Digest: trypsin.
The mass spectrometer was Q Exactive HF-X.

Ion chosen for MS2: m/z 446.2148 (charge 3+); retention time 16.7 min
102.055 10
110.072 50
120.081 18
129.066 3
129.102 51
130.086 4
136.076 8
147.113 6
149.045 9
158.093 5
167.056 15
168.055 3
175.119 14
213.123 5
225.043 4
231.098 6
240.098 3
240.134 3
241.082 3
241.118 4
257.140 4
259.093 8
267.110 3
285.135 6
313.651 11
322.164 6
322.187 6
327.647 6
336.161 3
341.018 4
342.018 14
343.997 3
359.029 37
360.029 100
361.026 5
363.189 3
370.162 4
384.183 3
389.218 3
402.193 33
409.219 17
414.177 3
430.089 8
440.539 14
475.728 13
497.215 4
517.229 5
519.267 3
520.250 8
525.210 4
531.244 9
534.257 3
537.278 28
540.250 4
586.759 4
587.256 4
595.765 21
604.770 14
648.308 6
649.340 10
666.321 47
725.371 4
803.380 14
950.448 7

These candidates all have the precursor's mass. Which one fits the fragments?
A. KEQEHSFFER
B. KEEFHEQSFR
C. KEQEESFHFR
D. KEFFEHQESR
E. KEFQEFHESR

B: KEEFHEQSFR. Matched b and y ion counts: 3 for A, 13 for B, 4 for C, 3 for D and 3 for E.

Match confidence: 99%
Ion assignments:
* 175.119 = y1
* 322.187 = y2
* 409.219 = y3
* 537.278 = y4
* 666.321 = y5
* 803.380 = y6
* 402.193 = y6++
* 950.448 = y7
* 475.728 = y7++
* 540.250 = y8++
* 604.770 = y9++
* 534.257 = b4
* 336.161 = b5++
* 158.093 = y1-NH3
* 519.267 = y4-H2O
* 520.250 = y4-NH3
* 648.308 = y5-H2O
* 531.244 = y8-H2O++
* 595.765 = y9-H2O++
* 240.134 = b2-H2O
* 241.118 = b2-NH3
* 370.162 = b3-NH3
* 517.229 = b4-NH3
* 327.647 = b5-NH3++
* 440.539 = precursor-NH3+++
* 231.098 = EE-CO internal
* 241.082 = EE-H2O internal
* 257.140 = FH-CO internal
* 259.093 = EE internal
* 267.110 = HE internal
* 285.135 = FH internal
* 414.177 = EFH internal
* 102.055 = imm. E
* 110.072 = imm. H
* 120.081 = imm. F